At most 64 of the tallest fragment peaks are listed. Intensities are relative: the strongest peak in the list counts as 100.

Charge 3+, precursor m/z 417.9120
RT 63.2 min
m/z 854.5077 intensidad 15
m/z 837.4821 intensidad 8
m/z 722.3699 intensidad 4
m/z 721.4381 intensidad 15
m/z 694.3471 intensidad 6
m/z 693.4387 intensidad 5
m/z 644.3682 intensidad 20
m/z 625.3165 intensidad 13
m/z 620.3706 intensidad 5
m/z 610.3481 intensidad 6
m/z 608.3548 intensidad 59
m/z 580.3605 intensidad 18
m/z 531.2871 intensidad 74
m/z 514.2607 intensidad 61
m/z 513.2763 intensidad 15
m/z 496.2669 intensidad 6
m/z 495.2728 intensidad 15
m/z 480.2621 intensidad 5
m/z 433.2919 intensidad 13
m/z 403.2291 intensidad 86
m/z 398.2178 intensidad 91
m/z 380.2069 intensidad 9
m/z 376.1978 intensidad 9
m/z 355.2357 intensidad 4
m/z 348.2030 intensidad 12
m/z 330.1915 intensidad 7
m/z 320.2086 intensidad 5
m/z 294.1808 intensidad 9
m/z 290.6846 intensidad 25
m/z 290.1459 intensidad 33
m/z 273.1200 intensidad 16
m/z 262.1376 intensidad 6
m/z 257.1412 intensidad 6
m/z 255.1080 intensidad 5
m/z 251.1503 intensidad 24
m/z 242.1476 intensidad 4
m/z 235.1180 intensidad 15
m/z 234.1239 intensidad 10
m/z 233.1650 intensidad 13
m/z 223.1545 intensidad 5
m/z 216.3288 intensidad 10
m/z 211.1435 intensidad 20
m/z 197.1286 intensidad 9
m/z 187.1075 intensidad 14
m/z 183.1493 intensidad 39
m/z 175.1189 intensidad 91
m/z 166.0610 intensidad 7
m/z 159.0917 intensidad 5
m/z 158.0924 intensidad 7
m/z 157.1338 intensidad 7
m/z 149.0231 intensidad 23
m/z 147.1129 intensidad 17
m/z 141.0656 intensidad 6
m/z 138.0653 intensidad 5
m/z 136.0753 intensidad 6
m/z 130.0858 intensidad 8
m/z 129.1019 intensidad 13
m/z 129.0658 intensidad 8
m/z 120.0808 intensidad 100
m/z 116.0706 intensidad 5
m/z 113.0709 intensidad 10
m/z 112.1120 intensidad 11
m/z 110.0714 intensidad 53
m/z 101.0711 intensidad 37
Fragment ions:
m/z 175.1189: y1
m/z 290.1459: y2
m/z 403.2291: y3
m/z 531.2871: y4
m/z 644.3682: y5
m/z 854.5077: y7
m/z 398.2178: b3
m/z 495.2728: b4
m/z 608.3548: b5
m/z 721.4381: b6
m/z 158.0924: y1-17
m/z 273.1200: y2-17
m/z 513.2763: y4-18
m/z 514.2607: y4-17
m/z 257.1412: y4-18(2+)
m/z 837.4821: y7-17
m/z 380.2069: b3-18
m/z 233.1650: a2
m/z 580.3605: a5
m/z 693.4387: a6
m/z 183.1493: int PI-28
m/z 211.1435: int PI
m/z 223.1545: int LH-28
m/z 235.1180: int HP
m/z 242.1476: int IQ
m/z 251.1503: int LH
m/z 348.2030: int LHP
m/z 355.2357: int IIQ
m/z 101.0711: imm(Q)
m/z 110.0714: imm(H)
m/z 120.0808: imm(F)
Best hit: FLHPIIQIDR, 0.99
Elemental formula: C59H94N16O14; Calculated monoisotopic mass: 1250.7135 Da; Precursor mass error: +0.5 ppm; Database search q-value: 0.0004; Taxon: Homo sapiens

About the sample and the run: The specimen is from Homo sapiens. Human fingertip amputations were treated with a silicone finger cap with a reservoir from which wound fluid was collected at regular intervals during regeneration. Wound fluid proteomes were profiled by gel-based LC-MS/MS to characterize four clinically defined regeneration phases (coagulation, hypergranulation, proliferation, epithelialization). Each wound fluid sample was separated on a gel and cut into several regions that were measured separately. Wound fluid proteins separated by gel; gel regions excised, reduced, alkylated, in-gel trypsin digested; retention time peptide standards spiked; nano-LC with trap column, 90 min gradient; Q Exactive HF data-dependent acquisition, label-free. Recorded for this sample: material: wound fluid; clinical group: fingertip amputation wound; treatment: silicone finger cap. Digestion enzyme: trypsin. MS used: Q Exactive HF.